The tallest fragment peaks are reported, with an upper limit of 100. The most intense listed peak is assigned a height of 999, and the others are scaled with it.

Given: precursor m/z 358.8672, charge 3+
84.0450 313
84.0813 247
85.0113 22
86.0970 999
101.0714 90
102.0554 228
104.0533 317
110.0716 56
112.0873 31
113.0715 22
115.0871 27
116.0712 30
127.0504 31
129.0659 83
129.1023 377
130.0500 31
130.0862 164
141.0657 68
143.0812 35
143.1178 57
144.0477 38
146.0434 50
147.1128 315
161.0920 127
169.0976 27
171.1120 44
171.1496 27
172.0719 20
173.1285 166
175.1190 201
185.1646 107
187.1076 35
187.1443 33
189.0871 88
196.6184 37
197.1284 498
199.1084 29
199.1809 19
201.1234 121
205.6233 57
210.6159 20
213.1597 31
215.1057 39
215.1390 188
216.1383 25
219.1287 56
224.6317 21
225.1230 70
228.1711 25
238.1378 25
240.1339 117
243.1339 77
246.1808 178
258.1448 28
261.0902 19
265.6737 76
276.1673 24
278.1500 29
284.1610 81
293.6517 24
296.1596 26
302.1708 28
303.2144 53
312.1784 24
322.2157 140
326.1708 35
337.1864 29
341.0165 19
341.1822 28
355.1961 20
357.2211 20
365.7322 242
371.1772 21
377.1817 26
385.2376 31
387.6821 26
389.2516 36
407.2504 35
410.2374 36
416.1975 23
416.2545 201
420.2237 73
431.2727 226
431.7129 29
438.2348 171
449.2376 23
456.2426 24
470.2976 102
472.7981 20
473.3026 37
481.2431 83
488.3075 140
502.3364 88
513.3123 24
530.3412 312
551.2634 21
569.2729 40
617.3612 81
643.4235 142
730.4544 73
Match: EKPTMELVK, probability 99%
Mods: none; Elemental formula: C47H83N11O15S; Backbone bonds with an ion: 6 of 8; Neutral mass: 1073.580 Da; Stretches of unproven order: E1-K2, E6-L7
Peaks accounted for: y1 +K 147.11 | y2 +V 246.18 | y4 +EL 488.31 | b2 +EK 258.14 | b3 +P 355.20 | b4 +T 456.24 | y1-H2O 129.10 | y1-NH3 130.09 | y2-H2O 228.17 | y4-H2O 470.30 | b2-H2O 240.13 | b3-H2O 337.19 | b3-H2O²⁺ 169.10 | b4-H2O 438.23 | b5-H2O 569.27 | a1 102.06 | imm E-H2O 84.05 | imm K-NH3 84.08 | imm L/I 86.10 | imm M 104.05
Likely co-fragmented peptide: ELTSLVQKR, 3+, precursor 358.55. Ions: y1 175.12 | b2 243.13 | y2 303.21 | y3 431.27 | y4 530.34 | y5 643.42 | y6 730.45

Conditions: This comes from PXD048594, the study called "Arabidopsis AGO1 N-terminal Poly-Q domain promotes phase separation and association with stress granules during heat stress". The sample comes from Arabidopsis thaliana. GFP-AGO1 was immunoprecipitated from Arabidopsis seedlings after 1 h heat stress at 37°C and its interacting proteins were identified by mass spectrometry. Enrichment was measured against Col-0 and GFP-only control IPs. Conditions of this sample: material: seedlings, GFP immunoprecipitate. Enzyme used for proteolysis: trypsin. Measurements were performed with Q Exactive Plus as the instrument.